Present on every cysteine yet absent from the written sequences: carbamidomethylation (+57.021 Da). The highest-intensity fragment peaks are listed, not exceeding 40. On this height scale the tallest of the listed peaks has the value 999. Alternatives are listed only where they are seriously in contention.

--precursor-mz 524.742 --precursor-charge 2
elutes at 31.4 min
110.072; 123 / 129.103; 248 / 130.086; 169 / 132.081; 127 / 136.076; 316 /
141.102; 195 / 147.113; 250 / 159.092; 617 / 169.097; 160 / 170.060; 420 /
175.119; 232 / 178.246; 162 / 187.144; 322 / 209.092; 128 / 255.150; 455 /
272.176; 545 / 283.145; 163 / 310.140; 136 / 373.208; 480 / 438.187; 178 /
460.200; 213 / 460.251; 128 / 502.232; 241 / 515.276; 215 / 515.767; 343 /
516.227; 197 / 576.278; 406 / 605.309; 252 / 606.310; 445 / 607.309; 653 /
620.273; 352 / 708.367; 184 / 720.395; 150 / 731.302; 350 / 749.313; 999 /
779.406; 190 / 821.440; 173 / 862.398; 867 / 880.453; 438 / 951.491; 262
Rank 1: WLECSPEK (confident, 99%)
Modified residues: only the fixed ones | Formula: C46H69N11O15S | Cleavages seen: 5 of 7 | Species: Moorella thermoacetica | Observed mass: 1047.469 Da | Residues whose order the peaks leave open: C4-S5, P6-E7
Annotated peaks: y6 at 749.313, y7 at 862.398, imm. W at 159.092, a2 at 272.176, y3 at 373.208, y5 at 620.273, y6-H2O at 731.302, y1 at 147.113, y1-H2O at 129.103, prec-NH3²⁺ at 516.227, y1-NH3 at 130.086

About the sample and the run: Species: Moorella thermoacetica ATCC 39073. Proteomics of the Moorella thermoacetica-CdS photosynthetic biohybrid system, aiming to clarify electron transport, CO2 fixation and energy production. Proteins extracted with 1% SDS and 8 M urea, sonicated, trypsin digested, C18 spin column cleanup; EASY-nano-LC 1200 coupled to Orbitrap Fusion Lumos, DDA, label-free. The sample: strain: ATCC 39073. Peptides were produced with trypsin as the protease. Spectra were recorded on Orbitrap Fusion Lumos using HCD fragmentation.